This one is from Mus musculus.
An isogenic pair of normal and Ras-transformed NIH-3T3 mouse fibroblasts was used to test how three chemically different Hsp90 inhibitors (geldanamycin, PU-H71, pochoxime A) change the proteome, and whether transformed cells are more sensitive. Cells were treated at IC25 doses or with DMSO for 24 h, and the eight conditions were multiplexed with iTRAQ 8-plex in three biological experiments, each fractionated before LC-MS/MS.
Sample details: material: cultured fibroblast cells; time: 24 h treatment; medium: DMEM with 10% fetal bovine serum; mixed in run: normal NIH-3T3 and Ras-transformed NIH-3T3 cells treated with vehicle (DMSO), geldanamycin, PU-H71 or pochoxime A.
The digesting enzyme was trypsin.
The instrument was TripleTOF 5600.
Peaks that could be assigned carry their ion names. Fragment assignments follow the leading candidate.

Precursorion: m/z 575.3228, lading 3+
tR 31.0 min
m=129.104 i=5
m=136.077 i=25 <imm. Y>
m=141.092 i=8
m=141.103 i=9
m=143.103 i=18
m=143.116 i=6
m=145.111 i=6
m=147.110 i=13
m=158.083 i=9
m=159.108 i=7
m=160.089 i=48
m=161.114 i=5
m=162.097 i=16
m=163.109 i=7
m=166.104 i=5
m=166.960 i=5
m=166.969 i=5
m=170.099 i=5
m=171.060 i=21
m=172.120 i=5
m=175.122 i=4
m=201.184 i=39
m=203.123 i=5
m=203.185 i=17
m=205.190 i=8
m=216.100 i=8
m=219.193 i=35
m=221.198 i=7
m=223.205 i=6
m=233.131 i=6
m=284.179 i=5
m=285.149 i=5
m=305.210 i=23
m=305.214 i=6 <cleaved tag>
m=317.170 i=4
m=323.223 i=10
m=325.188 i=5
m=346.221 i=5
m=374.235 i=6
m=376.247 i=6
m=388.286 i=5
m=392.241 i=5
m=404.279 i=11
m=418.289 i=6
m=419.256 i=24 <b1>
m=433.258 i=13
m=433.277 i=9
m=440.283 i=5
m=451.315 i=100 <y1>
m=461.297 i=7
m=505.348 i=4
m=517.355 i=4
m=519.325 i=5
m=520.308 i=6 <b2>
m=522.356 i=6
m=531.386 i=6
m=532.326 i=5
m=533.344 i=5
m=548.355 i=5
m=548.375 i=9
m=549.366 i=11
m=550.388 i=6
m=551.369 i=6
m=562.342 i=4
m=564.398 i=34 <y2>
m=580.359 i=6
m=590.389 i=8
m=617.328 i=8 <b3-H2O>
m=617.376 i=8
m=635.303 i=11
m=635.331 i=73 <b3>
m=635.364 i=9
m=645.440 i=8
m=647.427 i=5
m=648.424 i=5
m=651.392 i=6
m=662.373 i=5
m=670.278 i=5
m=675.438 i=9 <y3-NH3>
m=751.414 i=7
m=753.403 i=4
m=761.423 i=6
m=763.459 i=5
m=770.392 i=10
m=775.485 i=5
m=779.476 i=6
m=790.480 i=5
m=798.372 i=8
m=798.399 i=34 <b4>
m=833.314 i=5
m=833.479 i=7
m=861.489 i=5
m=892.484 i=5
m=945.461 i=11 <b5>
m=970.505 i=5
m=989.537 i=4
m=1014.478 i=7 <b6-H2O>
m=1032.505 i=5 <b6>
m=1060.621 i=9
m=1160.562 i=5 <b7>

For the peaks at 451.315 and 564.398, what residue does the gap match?
Between the peaks lies a gap of 113.083, matching leucine or isoleucine (L/I), for which the residue mass is 113.084.

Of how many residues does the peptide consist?
9 amino acid residues.

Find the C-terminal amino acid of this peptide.
Lysine (K)

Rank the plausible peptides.
(+304.21)-NTDYFSQLK(+304.21)
Probability correct: 0.99